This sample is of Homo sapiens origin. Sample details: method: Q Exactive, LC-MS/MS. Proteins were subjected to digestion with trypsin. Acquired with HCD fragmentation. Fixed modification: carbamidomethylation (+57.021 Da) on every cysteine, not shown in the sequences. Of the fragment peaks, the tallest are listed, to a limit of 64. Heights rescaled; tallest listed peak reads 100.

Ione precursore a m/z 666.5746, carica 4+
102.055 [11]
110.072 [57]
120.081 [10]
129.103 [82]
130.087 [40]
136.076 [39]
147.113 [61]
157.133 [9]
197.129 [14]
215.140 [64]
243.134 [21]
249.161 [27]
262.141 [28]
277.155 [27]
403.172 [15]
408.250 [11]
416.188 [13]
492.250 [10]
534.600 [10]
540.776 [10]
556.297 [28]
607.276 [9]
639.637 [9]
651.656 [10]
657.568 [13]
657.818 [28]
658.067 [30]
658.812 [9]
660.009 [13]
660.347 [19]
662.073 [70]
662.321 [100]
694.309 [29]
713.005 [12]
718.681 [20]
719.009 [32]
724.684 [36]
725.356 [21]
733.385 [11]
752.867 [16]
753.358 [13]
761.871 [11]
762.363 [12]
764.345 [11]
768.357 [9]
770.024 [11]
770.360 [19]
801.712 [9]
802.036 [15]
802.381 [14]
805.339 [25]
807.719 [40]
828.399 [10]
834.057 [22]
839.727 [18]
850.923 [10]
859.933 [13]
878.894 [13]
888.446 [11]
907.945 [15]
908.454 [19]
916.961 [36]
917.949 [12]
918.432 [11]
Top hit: ELLEQMERARHEPVNHSDMVDK (99%)
PTMs: none | Explained intensity: 59% | Organism: Homo sapiens | Measured neutral mass: 2662.269 Da | Residues the ladder does not order: E1-L2, E4-E12, P13-V14
Explained peaks:
102.055 [11] <a1>
110.072 [57] <immonium H>
120.081 [10] <unknown>
129.103 [82] <y1-H2O>
130.087 [40] <y1-NH3>
136.076 [39] <unknown>
147.113 [61] <y1>
157.133 [9] <unknown>
197.129 [14] <internal-PV>
215.140 [64] <a2>
243.134 [21] <b2>
249.161 [27] <unknown>
262.141 [28] <y2>
277.155 [27] <unknown>
403.172 [15] <unknown>
408.250 [11] <unknown>
416.188 [13] <y7++>
492.250 [10] <y4>
534.600 [10] <unknown>
540.776 [10] <unknown>
556.297 [28] <unknown>
607.276 [9] <y5>
639.637 [9] <unknown>
651.656 [10] <unknown>
657.568 [13] <unknown>
657.818 [28] <unknown>
658.067 [30] <unknown>
658.812 [9] <unknown>
660.009 [13] <unknown>
660.347 [19] <unknown>
662.073 [70] <precursor-H2O++++>
662.321 [100] <precursor-NH3++++>
694.309 [29] <y6>
713.005 [12] <unknown>
718.681 [20] <unknown>
719.009 [32] <unknown>
724.684 [36] <b18+++>
725.356 [21] <unknown>
733.385 [11] <unknown>
752.867 [16] <b12-H2O++>
753.358 [13] <b12-NH3++>
761.871 [11] <b12++>
762.363 [12] <unknown>
764.345 [11] <unknown>
768.357 [9] <b19+++>
770.024 [11] <y19+++>
770.360 [19] <y19+++ 13C>
801.712 [9] <unknown>
802.036 [15] <unknown>
802.381 [14] <unknown>
805.339 [25] <unknown>
807.719 [40] <y20+++>
828.399 [10] <unknown>
834.057 [22] <unknown>
839.727 [18] <b21+++>
850.923 [10] <unknown>
859.933 [13] <b14++>
878.894 [13] <unknown>
888.446 [11] <unknown>
907.945 [15] <b15-H2O++>
908.454 [19] <b15-H2O++ 13C>
916.961 [36] <b15++>
917.949 [12] <unknown>
918.432 [11] <unknown>